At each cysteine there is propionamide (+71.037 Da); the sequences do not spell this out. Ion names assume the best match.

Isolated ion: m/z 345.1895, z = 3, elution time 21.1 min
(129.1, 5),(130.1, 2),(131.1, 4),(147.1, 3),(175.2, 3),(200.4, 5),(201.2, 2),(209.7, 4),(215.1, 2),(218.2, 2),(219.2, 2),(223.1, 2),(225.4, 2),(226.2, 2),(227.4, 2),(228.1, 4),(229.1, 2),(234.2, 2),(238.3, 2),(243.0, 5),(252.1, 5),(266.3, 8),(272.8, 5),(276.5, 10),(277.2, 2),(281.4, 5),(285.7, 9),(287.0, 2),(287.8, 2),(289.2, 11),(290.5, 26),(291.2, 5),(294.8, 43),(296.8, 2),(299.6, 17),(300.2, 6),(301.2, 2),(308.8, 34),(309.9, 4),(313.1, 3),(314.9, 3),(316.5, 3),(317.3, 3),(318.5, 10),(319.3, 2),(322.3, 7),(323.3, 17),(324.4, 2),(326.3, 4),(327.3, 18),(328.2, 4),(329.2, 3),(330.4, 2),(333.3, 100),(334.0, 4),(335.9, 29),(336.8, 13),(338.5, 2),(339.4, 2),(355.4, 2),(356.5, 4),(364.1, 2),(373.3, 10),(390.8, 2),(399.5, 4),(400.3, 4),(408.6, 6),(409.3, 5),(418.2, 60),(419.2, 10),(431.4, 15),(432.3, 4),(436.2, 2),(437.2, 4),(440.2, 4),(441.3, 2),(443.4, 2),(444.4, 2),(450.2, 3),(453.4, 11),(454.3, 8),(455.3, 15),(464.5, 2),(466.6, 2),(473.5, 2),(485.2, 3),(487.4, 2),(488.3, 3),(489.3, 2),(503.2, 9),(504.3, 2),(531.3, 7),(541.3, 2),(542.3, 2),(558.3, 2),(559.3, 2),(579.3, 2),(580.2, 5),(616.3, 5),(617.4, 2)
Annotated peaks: 147.1 -> y1, 218.2 -> y2, 289.2 -> y3, 418.2 -> y4, 531.3 -> y5, 266.3 -> y5 2+, 503.2 -> b5, 616.3 -> b6, 308.8 -> b6 2+, 373.3 -> b7 2+, 299.6 -> b6-H2O 2+, 419.2 -> y4 13C, 504.3 -> b5 13C, 617.4 -> b6 13C
Top candidate: AKN[Deamidated]STIEAAK, probable, 90%
Mods: deamidation on N3
Elemental formula: C43H76N12O17
Precursor mass error: +1.5 ppm
Share of listed intensity explained: 25%
Backbone bonds with an ion: 5 of 9
Taxon: Clostridioides difficile
Precursor neutral mass: 1032.547 Da

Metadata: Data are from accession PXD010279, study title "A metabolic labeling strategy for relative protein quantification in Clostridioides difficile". Source organism: Clostridioides difficile 630. Sample conditions: strain: 630Δerm; material: cells; extract: cytosolic protein fraction; medium: brain heart infusion (BHI) complex medium; time: late exponential phase; internal standard: 15N-labelled cells grown on 15N-CDCM. Enzyme used for proteolysis: trypsin. Note that the data were acquired on LTQ Orbitrap Velos with CID fragmentation. Low-resolution MS/MS; allow 0.5 m/z on fragment masses.